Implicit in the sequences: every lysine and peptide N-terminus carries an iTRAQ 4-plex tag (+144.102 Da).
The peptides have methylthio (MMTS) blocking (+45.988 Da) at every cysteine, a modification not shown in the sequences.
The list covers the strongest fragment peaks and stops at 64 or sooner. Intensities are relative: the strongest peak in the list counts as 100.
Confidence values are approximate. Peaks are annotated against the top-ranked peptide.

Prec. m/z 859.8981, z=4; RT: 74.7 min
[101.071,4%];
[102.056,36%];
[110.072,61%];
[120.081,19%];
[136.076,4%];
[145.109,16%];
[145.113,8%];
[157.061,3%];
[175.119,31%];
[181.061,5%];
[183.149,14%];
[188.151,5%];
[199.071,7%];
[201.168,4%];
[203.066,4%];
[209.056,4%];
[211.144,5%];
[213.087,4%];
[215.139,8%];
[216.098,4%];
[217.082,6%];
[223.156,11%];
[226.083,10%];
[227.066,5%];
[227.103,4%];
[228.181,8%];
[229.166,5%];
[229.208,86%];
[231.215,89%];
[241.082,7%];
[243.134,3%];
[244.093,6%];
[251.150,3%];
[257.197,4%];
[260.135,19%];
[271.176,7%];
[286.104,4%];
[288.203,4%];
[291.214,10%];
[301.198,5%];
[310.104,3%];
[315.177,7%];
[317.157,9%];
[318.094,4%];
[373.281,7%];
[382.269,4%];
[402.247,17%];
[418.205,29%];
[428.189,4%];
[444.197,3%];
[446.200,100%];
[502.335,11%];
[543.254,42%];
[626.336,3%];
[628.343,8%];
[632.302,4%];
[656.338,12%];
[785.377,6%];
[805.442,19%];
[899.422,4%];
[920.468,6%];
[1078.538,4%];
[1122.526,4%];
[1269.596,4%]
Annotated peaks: 175.119 is y1 +R | 288.203 is y2 +I | 502.335 is y4 +LT | 805.442 is y7 +SSE | 920.468 is y8 +D | 1122.526 is y10 +SD | 1269.596 is y11 +F | 260.135 is b1 +D | 317.157 is b2 +G | 446.200 is b3 +E | 543.254 is b4 +P | 656.338 is b5 +I | 785.377 is b6 +E | 899.422 is b7 +N | 271.176 is y2-NH3 | 428.189 is b3-H2O | 418.205 is a3 | 628.343 is a5 | 183.149 is internal-PI-CO | 199.071 is internal-SE-H2O | 203.066 is internal-SD | 211.144 is internal-PI | 215.139 is internal-LT | 216.098 is internal-EN-CO | 217.082 is internal-SE | 223.156 is internal-HI-CO | 226.083 is internal-EN-H2O | 227.103 is internal-EP | 243.134 is internal-IE | 244.093 is internal-EN | 251.150 is internal-HI | 318.094 is internal-SDD | 402.247 is internal-EK | 632.302 is internal-DDEK | 102.056 is imm(E) | 110.072 is imm(H) | 120.081 is imm(F) | 145.109 is tag ion
Peptide: DGEPIENEEEDDEKHIFSDDSSELTIR
Confidence in the match: secure
PTMs: only the fixed ones; Chemical formula: C138[13C]6H222N36[15N]2O59; Intensity explained: 66%; Bonds covered: 14 of 26; Measured neutral mass: 3435.563 Da; Order taken from the database: E8-I16, S18-D19, S21-E23, L24-T25

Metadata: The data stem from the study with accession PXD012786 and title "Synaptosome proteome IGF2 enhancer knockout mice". The sample derives from Mus musculus. Recorded for this sample: strain: 129S1 background; material: striatal synaptosomes; itraq channels: wild type and Igf2 enhancer knockout striatum pools. Protease: trypsin. Instrument: Q Exactive.